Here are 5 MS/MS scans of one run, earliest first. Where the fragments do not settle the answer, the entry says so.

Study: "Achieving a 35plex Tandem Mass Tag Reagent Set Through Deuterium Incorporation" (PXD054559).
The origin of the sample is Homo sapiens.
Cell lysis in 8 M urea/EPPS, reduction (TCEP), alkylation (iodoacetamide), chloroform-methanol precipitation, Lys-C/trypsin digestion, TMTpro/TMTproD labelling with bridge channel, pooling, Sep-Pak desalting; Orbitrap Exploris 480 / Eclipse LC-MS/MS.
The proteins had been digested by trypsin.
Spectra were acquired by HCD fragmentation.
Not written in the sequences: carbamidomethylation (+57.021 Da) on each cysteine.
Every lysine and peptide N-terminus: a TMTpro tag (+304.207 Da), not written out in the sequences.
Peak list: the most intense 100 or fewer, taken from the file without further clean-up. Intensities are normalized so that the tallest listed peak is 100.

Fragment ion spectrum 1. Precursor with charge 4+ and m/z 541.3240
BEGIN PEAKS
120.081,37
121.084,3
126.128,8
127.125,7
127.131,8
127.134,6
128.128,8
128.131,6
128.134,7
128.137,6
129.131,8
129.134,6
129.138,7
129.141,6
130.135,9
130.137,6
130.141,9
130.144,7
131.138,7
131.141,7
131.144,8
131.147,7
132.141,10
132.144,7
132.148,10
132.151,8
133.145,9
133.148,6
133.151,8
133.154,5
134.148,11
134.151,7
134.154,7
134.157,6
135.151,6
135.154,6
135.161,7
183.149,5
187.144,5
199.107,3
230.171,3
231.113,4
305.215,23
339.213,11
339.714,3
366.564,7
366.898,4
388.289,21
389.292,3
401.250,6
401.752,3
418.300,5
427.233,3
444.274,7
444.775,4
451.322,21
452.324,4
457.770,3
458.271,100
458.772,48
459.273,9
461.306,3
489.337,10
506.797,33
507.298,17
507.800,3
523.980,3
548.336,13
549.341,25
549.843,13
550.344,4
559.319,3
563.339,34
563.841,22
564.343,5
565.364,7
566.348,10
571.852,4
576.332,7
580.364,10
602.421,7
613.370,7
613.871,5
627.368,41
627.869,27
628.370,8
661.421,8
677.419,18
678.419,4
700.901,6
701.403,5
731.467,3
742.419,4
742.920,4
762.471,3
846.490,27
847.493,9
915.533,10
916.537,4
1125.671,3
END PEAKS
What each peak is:
| m/z | ion |
|---|---|
| 120.081 | imm(F) |
| 121.084 | imm(F) isotope |
| 126.128 | reporter ion |
| 127.125 | reporter ion |
| 127.131 | reporter ion |
| 127.134 | reporter ion |
| 128.128 | reporter ion |
| 128.131 | reporter ion |
| 128.134 | reporter ion |
| 128.137 | reporter ion |
| 129.131 | reporter ion |
| 129.134 | reporter ion |
| 129.138 | reporter ion |
| 129.141 | reporter ion |
| 130.135 | reporter ion |
| 130.137 | reporter ion |
| 130.141 | reporter ion |
| 130.144 | reporter ion |
| 131.138 | reporter ion |
| 131.141 | reporter ion |
| 131.144 | reporter ion |
| 131.147 | reporter ion |
| 132.141 | reporter ion |
| 132.144 | reporter ion |
| 132.148 | reporter ion |
| 132.151 | reporter ion |
| 133.145 | reporter ion |
| 133.148 | reporter ion |
| 133.151 | reporter ion |
| 133.154 | reporter ion |
| 134.148 | reporter ion |
| 134.151 | reporter ion |
| 134.154 | reporter ion |
| 134.157 | reporter ion |
| 135.151 | reporter ion |
| 135.154 | reporter ion |
| 135.161 | reporter ion |
| 305.215 | intact tag |
| 401.250 | b5++ |
| 401.752 | b5++ isotope |
| 451.322 | y1 |
| 452.324 | y1 isotope |
| 458.271 | b6++ |
| 458.772 | b6++ isotope |
| 459.273 | b6++ 2nd isotope |
| 506.797 | b7++ |
| 507.298 | b7++ isotope |
| 507.800 | b7++ 2nd isotope |
| 548.336 | y2 |
| 563.339 | b8++ |
| 563.841 | b8++ isotope |
| 564.343 | b8++ 2nd isotope |
| 627.368 | b9++ |
| 627.869 | b9++ isotope |
| 628.370 | b9++ 2nd isotope |
| 661.421 | y3 |
| 700.901 | b10++ |
| 701.403 | b10++ isotope |
| 742.419 | b11-H2O++ |
| 742.920 | b11-H2O++ isotope |
| 762.471 | y4 |
| 915.533 | b6 |
| 916.537 | b6 isotope |
| 1125.671 | b8 |
Rank 1: TRPAANPIQFTLN[Ammonia-loss]K
How sure: weak, 40%
Observed mass: 2161.267 Da

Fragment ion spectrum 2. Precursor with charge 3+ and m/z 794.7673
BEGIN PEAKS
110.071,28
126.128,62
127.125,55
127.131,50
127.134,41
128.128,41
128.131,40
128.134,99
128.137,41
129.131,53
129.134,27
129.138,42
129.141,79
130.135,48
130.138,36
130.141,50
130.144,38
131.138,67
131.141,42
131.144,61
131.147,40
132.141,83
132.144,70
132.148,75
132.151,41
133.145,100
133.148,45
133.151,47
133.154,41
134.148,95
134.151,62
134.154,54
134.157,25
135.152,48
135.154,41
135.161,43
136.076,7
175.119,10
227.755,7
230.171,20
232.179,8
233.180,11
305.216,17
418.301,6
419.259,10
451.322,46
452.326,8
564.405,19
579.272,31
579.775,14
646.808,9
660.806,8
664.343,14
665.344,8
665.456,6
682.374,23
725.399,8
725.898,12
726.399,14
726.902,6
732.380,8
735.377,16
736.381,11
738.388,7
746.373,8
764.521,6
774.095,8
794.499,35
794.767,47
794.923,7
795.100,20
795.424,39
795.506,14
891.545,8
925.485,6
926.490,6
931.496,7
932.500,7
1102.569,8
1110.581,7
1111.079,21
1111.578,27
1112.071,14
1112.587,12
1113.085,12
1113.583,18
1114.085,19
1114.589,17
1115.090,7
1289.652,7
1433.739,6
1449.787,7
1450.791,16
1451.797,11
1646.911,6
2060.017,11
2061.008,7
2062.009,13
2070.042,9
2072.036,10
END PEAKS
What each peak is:
| m/z | ion |
|---|---|
| 110.071 | imm(H) |
| 126.128 | reporter ion |
| 127.125 | reporter ion |
| 127.131 | reporter ion |
| 127.134 | reporter ion |
| 128.128 | reporter ion |
| 128.131 | reporter ion |
| 128.134 | reporter ion |
| 128.137 | reporter ion |
| 129.131 | reporter ion |
| 129.134 | reporter ion |
| 129.138 | reporter ion |
| 129.141 | reporter ion |
| 130.135 | reporter ion |
| 130.138 | reporter ion |
| 130.141 | reporter ion |
| 130.144 | reporter ion |
| 131.138 | reporter ion |
| 131.141 | reporter ion |
| 131.144 | reporter ion |
| 131.147 | reporter ion |
| 132.141 | reporter ion |
| 132.144 | reporter ion |
| 132.148 | reporter ion |
| 132.151 | reporter ion |
| 133.145 | reporter ion |
| 133.148 | reporter ion |
| 133.151 | reporter ion |
| 133.154 | reporter ion |
| 134.148 | reporter ion |
| 134.151 | reporter ion |
| 134.154 | reporter ion |
| 134.157 | reporter ion |
| 135.152 | reporter ion |
| 135.154 | reporter ion |
| 135.161 | reporter ion |
| 136.076 | imm(Y) |
| 305.216 | intact tag |
| 418.301 | b1 |
| 451.322 | y1 |
| 452.326 | y1 isotope |
| 564.405 | y2 |
| 579.272 | b7++ |
| 579.775 | b7++ isotope |
| 660.806 | b8++ |
| 764.521 | y4 |
| 794.767 | precursor+++ |
| 795.100 | precursor+++ isotope |
Rank 1: LHQEDN[Deamidated]DYINASLIK
How sure: very strong, 99%
Precursor error: +3.2 ppm; Observed mass: 2381.280 Da

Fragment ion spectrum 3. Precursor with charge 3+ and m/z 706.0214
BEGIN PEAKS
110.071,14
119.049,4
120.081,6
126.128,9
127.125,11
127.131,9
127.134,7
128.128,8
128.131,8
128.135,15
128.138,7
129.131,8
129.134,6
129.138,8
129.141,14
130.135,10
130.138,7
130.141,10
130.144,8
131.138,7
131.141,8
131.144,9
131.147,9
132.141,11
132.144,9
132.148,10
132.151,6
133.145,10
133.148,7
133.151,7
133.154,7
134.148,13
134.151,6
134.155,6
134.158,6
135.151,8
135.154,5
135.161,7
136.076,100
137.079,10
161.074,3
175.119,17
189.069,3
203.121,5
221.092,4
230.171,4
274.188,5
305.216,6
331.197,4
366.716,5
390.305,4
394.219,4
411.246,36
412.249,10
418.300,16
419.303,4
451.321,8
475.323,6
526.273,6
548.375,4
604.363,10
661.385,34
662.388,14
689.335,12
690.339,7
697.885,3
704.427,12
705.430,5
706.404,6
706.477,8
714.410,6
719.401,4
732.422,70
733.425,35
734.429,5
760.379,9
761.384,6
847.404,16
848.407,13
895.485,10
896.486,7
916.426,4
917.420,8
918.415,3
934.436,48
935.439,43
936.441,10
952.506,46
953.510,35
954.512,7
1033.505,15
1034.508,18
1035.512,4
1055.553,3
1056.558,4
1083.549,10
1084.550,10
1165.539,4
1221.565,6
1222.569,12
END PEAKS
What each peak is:
| m/z | ion |
|---|---|
| 110.071 | imm(H) |
| 126.128 | reporter ion |
| 127.125 | reporter ion |
| 127.131 | reporter ion |
| 127.134 | reporter ion |
| 128.128 | reporter ion |
| 128.131 | reporter ion |
| 128.135 | reporter ion |
| 128.138 | reporter ion |
| 129.131 | reporter ion |
| 129.134 | reporter ion |
| 129.138 | reporter ion |
| 129.141 | reporter ion |
| 130.135 | reporter ion |
| 130.138 | reporter ion |
| 130.141 | reporter ion |
| 130.144 | reporter ion |
| 131.138 | reporter ion |
| 131.141 | reporter ion |
| 131.144 | reporter ion |
| 131.147 | reporter ion |
| 132.141 | reporter ion |
| 132.144 | reporter ion |
| 132.148 | reporter ion |
| 132.151 | reporter ion |
| 133.145 | reporter ion |
| 133.148 | reporter ion |
| 133.151 | reporter ion |
| 133.154 | reporter ion |
| 134.148 | reporter ion |
| 134.151 | reporter ion |
| 134.155 | reporter ion |
| 134.158 | reporter ion |
| 135.151 | reporter ion |
| 135.154 | reporter ion |
| 135.161 | reporter ion |
| 136.076 | imm(Y) |
| 137.079 | imm(Y) isotope |
| 161.074 | internal GM-CO |
| 175.119 | y1 |
| 189.069 | internal GM |
| 221.092 | internal YG |
| 274.188 | y2 |
| 305.216 | intact tag |
| 390.305 | a1 |
| 394.219 | y3-NH3 |
| 411.246 | y3 |
| 412.249 | y3 isotope |
| 418.300 | b1 |
| 419.303 | b1 isotope |
| 475.323 | b2 |
| 526.273 | y4 |
| 604.363 | b3 |
| 661.385 | b4 |
| 662.388 | b4 isotope |
| 689.335 | y5 |
| 690.339 | y5 isotope |
| 704.427 | a5 |
| 705.430 | a5 isotope |
| 714.410 | b5-H2O |
| 732.422 | b5 |
| 733.425 | b5 isotope |
| 734.429 | b5 2nd isotope |
| 760.379 | y6 |
| 761.384 | y6 isotope |
| 847.404 | y7 |
| 848.407 | y7 isotope |
| 895.485 | b6 |
| 896.486 | b6 isotope |
| 916.426 | y8-H2O |
| 934.436 | y8 |
| 935.439 | y8 isotope |
| 936.441 | y8 2nd isotope |
| 952.506 | b7 |
| 953.510 | b7 isotope |
| 954.512 | b7 2nd isotope |
| 1033.505 | y9 |
| 1034.508 | y9 isotope |
| 1035.512 | y9 2nd isotope |
| 1055.553 | a8 |
| 1056.558 | a8 isotope |
| 1083.549 | b8 |
| 1084.550 | b8 isotope |
| 1221.565 | y11 |
Rank 1: IGEGAYGMVSSAYDHVR
How sure: very strong, 99%
Precursor error: +2.1 ppm; Observed mass: 2115.042 Da

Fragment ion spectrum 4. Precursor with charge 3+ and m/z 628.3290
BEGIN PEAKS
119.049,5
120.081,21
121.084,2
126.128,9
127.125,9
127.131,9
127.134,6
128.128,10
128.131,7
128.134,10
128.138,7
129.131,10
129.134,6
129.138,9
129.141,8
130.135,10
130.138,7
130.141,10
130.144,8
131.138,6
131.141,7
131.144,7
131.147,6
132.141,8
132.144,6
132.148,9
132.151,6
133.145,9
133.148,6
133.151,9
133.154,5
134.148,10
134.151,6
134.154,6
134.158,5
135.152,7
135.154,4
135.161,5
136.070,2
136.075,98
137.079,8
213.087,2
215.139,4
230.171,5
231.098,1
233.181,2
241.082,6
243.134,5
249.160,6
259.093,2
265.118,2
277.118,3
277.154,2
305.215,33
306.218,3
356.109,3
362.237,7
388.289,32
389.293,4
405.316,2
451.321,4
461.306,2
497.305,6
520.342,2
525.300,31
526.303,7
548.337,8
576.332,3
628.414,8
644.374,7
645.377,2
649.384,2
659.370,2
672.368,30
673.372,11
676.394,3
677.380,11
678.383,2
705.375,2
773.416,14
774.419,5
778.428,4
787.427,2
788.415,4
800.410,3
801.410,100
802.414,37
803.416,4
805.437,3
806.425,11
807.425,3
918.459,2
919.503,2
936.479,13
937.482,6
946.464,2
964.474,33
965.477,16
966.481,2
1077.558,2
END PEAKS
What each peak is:
| m/z | ion |
|---|---|
| 120.081 | imm(F) |
| 121.084 | imm(F) isotope |
| 126.128 | reporter ion |
| 127.125 | reporter ion |
| 127.131 | reporter ion |
| 127.134 | reporter ion |
| 128.128 | reporter ion |
| 128.131 | reporter ion |
| 128.134 | reporter ion |
| 128.138 | reporter ion |
| 129.131 | reporter ion |
| 129.134 | reporter ion |
| 129.138 | reporter ion |
| 129.141 | reporter ion |
| 130.135 | reporter ion |
| 130.138 | reporter ion |
| 130.141 | reporter ion |
| 130.144 | reporter ion |
| 131.138 | reporter ion |
| 131.141 | reporter ion |
| 131.144 | reporter ion |
| 131.147 | reporter ion |
| 132.141 | reporter ion |
| 132.144 | reporter ion |
| 132.148 | reporter ion |
| 132.151 | reporter ion |
| 133.145 | reporter ion |
| 133.148 | reporter ion |
| 133.151 | reporter ion |
| 133.154 | reporter ion |
| 134.148 | reporter ion |
| 134.151 | reporter ion |
| 134.154 | reporter ion |
| 134.158 | reporter ion |
| 135.152 | reporter ion |
| 135.154 | reporter ion |
| 135.161 | reporter ion |
| 136.075 | imm(Y) |
| 137.079 | imm(Y) isotope |
| 215.139 | internal IE-CO |
| 231.098 | internal EE-CO |
| 241.082 | internal EE-H2O |
| 243.134 | internal IE |
| 249.160 | internal YI-CO |
| 259.093 | internal EE |
| 277.118 | internal FE |
| 277.154 | internal YI |
| 305.215 | intact tag |
| 306.218 | intact tag isotope |
| 356.109 | internal EEN[Ammonia-loss] |
| 362.237 | b1 |
| 451.321 | y1 |
| 497.305 | a2 |
| 525.300 | b2 |
| 526.303 | b2 isotope |
| 548.337 | y2 |
| 644.374 | a3 |
| 645.377 | a3 isotope |
| 659.370 | y3-H2O |
| 672.368 | b3 |
| 673.372 | b3 isotope |
| 677.380 | y3 |
| 678.383 | y3 isotope |
| 773.416 | a4 |
| 774.419 | a4 isotope |
| 788.415 | y4-H2O |
| 801.410 | b4 |
| 802.414 | b4 isotope |
| 803.416 | b4 2nd isotope |
| 806.425 | y4 |
| 807.425 | y4 isotope |
| 919.503 | y5 |
| 936.479 | a5 |
| 937.482 | a5 isotope |
| 946.464 | b5-H2O |
| 964.474 | b5 |
| 965.477 | b5 isotope |
| 966.481 | b5 2nd isotope |
| 1077.558 | b6 |
Rank 1: GYFEYIEEN[Ammonia-loss]K
How sure: moderate, 75%
Observed mass: 1881.965 Da

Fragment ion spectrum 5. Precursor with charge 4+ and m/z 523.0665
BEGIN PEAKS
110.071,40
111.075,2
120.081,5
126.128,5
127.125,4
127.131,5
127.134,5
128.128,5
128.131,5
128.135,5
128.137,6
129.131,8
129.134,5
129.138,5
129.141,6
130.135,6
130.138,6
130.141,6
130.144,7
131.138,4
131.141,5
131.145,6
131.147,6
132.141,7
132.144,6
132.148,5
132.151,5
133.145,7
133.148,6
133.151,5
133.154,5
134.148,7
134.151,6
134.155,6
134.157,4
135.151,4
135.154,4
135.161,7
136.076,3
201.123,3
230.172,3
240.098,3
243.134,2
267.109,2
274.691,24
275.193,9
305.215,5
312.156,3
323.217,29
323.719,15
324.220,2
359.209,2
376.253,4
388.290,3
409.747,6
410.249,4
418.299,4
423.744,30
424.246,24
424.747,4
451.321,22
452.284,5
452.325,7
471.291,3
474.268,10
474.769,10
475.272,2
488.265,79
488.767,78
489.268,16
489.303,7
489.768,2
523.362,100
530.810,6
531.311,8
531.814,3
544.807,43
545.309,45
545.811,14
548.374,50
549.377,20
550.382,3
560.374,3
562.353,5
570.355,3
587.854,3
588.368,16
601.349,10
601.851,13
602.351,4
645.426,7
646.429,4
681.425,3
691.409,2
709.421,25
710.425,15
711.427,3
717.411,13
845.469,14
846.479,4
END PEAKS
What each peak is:
| m/z | ion |
|---|---|
| 110.071 | imm(H) |
| 111.075 | imm(H) isotope |
| 120.081 | imm(F) |
| 126.128 | reporter ion |
| 127.125 | reporter ion |
| 127.131 | reporter ion |
| 127.134 | reporter ion |
| 128.128 | reporter ion |
| 128.131 | reporter ion |
| 128.135 | reporter ion |
| 128.137 | reporter ion |
| 129.131 | reporter ion |
| 129.134 | reporter ion |
| 129.138 | reporter ion |
| 129.141 | reporter ion |
| 130.135 | reporter ion |
| 130.138 | reporter ion |
| 130.141 | reporter ion |
| 130.144 | reporter ion |
| 131.138 | reporter ion |
| 131.141 | reporter ion |
| 131.145 | reporter ion |
| 131.147 | reporter ion |
| 132.141 | reporter ion |
| 132.144 | reporter ion |
| 132.148 | reporter ion |
| 132.151 | reporter ion |
| 133.145 | reporter ion |
| 133.148 | reporter ion |
| 133.151 | reporter ion |
| 133.154 | reporter ion |
| 134.148 | reporter ion |
| 134.151 | reporter ion |
| 134.155 | reporter ion |
| 134.157 | reporter ion |
| 135.151 | reporter ion |
| 135.154 | reporter ion |
| 135.161 | reporter ion |
| 243.134 | internal EL |
| 267.109 | internal HE |
| 274.691 | y2++ |
| 275.193 | y2++ isotope |
| 305.215 | intact tag |
| 323.217 | y3++ |
| 323.719 | y3++ isotope |
| 324.220 | y3++ 2nd isotope |
| 418.299 | b1 |
| 423.744 | b5++ |
| 424.246 | b5++ isotope |
| 424.747 | b5++ 2nd isotope |
| 451.321 | y1 |
| 452.325 | y1 isotope |
| 488.265 | b6++ |
| 488.767 | b6++ isotope |
| 489.268 | b6++ 2nd isotope |
| 489.768 | b6++ 3rd isotope |
| 544.807 | b7++ |
| 545.309 | b7++ isotope |
| 545.811 | b7++ 2nd isotope |
| 548.374 | y2 |
| 549.377 | y2 isotope |
| 550.382 | y2 2nd isotope |
| 562.353 | b3 |
| 601.349 | b8++ |
| 601.851 | b8++ isotope |
| 602.351 | b8++ 2nd isotope |
| 645.426 | y3 |
| 646.429 | y3 isotope |
| 681.425 | a4 |
| 691.409 | b4-H2O |
| 709.421 | b4 |
| 710.425 | b4 isotope |
| 711.427 | b4 2nd isotope |
Rank 1: LGSFHELLLEPPK selected as M+1
How sure: very strong, 99%
Observed mass: 2088.237 Da (M+1 peak)